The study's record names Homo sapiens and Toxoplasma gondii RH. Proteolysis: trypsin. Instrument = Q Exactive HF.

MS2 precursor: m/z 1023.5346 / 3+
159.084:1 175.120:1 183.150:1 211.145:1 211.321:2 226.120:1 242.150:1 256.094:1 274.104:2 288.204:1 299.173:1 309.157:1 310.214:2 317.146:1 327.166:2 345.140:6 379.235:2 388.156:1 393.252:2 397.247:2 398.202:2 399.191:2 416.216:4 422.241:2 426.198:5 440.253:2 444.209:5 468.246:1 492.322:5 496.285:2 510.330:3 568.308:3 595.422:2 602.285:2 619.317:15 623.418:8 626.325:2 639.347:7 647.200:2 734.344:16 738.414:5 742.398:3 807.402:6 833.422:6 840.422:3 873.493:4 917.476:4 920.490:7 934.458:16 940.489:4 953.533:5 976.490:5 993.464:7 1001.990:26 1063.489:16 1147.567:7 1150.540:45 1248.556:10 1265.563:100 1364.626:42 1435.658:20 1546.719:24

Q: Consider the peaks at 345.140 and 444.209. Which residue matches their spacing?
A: The spacing comes out at 99.069. That corresponds to valine (V), residue mass 99.068.

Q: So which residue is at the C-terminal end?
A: R, arginine.

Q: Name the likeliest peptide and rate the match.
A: GTDAVPIVSLLPGATLQAVN[Deamidated]SETVDQSTQR [99%]

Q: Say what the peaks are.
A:
1265.563: y11
1150.540: y10
1364.626: y12
1001.990: y19++
1546.719: y14-NH3
1435.658: y13
934.458: y8
734.344: y6
619.317: y5
623.418: int(PIVSLL)
993.464: y19-NH3++
833.422: y7
345.140: b4
426.198: b5-H2O
444.209: b5
953.533: b10
416.216: a5
510.330: int(PIVSL)
568.308: int(PGATLQ)
440.253: int(PGATL)
327.166: int(PGAT)
602.285: y5-NH3
310.214: int(VPI)
274.104: b3
397.247: int(PIVS)
211.145: int(PI)
175.120: y1
299.173: int(QAV)
256.094: b3-H2O
317.146: a4
183.150: int(PI-CO)
226.120: int(PGA)
242.150: int(LQ)